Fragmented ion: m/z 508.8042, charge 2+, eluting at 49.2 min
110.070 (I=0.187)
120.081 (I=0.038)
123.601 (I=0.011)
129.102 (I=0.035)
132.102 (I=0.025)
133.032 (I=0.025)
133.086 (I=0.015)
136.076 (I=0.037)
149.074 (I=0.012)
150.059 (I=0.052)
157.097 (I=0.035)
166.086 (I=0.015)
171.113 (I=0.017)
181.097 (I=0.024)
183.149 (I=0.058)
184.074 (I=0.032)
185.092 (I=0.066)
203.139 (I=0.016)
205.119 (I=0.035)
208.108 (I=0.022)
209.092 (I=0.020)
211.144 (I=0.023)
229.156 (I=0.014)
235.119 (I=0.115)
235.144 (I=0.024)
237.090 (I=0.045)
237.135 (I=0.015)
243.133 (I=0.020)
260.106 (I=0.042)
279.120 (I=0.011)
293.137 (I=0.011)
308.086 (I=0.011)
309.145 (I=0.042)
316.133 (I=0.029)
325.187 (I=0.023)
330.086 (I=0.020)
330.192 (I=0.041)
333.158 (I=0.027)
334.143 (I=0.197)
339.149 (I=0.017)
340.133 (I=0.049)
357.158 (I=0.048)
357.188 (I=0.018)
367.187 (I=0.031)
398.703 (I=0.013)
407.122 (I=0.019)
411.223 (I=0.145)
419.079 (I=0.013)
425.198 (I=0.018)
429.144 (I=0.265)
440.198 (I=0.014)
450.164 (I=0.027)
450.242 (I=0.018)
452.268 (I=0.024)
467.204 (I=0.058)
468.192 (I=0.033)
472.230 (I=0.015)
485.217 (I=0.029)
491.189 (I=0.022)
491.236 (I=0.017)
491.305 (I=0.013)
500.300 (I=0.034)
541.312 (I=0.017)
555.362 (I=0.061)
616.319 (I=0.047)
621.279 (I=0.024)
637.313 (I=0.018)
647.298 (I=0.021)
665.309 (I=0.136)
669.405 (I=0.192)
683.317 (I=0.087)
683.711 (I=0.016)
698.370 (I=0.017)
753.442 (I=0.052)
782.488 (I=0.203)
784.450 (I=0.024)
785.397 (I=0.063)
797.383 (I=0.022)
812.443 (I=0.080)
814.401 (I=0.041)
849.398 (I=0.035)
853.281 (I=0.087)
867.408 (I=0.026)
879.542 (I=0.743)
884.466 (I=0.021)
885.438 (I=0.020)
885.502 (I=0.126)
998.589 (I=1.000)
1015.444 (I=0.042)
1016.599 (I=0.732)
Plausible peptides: {"HPINPRVAL": "99%"}
PTMs: none; Formula: C46H77N15O11; Monoisotopic mass: 1015.5927 Da; Matched intensity: 39%; Bond coverage: 6 of 8; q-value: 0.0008; Source protein: CXXC-type zinc finger protein 1 (CXXC1, Q9P0U4); Residues: 491-499
Ion assignments: immonium H = 110.070, y1+ = 132.102, y2+ = 203.139, b2+ = 235.119, internal PIN = 325.187, b3-H2O+ = 330.192, y5+ = 555.362, y6+ = 669.405, b6-NH3+ = 698.370, y7+ = 782.488, y8+ = 879.542, b8+ = 885.502, p+ = 1016.599
Further peaks fit a co-eluting peptide: QPMQPTPSM, charge 2, m/z 508.73; its peaks: y1+ = 150.059, y2+ = 237.090, y3+ = 334.143, b3+ = 357.158, b4+ = 485.217, b6+ = 683.317, b8+ = 867.408

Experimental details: Sample: Homo sapiens. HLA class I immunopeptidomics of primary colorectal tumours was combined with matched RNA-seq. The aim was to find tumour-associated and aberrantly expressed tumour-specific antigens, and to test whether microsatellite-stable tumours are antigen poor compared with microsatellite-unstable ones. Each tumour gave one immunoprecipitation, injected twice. Sample details: material: primary tumor tissue (colon); clinical group: mucinous adenocarcinoma; extract: HLA class I peptides (W6/32 immunoprecipitation). A protease was not used on the sample before the peptides were measured. Acquisition was done on Orbitrap Ascend.